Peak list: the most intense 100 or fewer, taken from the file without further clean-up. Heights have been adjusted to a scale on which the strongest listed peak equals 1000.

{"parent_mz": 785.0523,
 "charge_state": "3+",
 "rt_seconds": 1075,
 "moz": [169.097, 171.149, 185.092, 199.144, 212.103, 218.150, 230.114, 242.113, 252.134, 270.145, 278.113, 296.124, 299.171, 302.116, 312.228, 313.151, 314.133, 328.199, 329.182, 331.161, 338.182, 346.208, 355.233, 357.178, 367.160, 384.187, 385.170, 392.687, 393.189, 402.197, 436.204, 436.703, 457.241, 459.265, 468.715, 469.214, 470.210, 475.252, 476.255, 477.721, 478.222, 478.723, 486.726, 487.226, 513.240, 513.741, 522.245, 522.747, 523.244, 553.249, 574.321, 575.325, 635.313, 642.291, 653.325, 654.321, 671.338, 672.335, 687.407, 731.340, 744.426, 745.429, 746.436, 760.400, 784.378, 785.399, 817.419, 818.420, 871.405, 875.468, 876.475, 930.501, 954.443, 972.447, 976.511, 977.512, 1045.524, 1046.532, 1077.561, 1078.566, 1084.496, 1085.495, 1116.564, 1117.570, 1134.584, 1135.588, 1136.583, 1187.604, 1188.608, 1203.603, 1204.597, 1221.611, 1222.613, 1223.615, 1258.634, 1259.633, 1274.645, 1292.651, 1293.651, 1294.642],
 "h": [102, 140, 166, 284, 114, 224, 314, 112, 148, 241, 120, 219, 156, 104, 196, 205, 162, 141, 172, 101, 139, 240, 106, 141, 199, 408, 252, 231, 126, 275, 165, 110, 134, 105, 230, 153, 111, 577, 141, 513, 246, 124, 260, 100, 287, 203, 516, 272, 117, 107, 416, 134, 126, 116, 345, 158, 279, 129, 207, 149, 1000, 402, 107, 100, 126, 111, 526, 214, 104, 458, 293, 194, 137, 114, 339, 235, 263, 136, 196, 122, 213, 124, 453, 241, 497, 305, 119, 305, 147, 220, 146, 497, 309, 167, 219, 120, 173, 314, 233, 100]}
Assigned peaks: y7 at 744.426, y4 at 475.252, y11 at 1134.584, y12 at 1221.611, y8 at 875.468, y11-H2O at 1116.564, y5 at 574.321, b4-H2O at 384.187, y7 M+1 at 745.429, b7-H2O at 653.325, y9 at 976.511, y13 at 1292.651, b2 at 230.114, y12 M+1 at 1222.613, y11 M+1 at 1135.588, y8 M+1 at 876.475, b7 at 671.338, b4 at 402.197, b4-NH3 at 385.170, TAP internal at 270.145, y11-H2O M+1 at 1117.570, y3 at 346.208, y9 M+1 at 977.512, y13 M+1 at 1293.651, y2 at 218.150, y12-H2O at 1203.603, y6 at 687.407, b3-H2O at 313.151, y10 at 1077.561, y13-H2O at 1274.645, y3-NH3 at 329.182, y12 M+2 at 1223.615, b3-NH3 at 314.133, TAP-H2O internal at 252.134, y12-H2O M+1 at 1204.597, y3-H2O at 328.199, VEQ internal at 357.178, y4 M+1 at 476.255, y5 M+1 at 575.325, y4-H2O at 457.241, b7 M+1 at 672.335, y10 M+1 at 1078.566, y11 M+2 at 1136.583, b10-H2O at 972.447, b2-H2O at 212.103, y7 M+2 at 746.436, b9-H2O at 871.405, AP internal at 169.097, b3 at 331.161
Top candidate: QTTAPATMSTAASGTTMGLVEQAK [99%]
Modified residues: none | Precursor error: +2.1 ppm | Bonds covered: 16 of 23 | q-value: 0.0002 | Measured neutral mass: 2352.135 Da | Residues the ladder does not order: Q1-T2, P5-T7, M8-A11, A23-K24

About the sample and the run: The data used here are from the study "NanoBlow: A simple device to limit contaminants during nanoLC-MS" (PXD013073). Organism: Mus musculus. The sample was digested using trypsin. The fragmentation method was HCD, and the measurements were made on Q Exactive.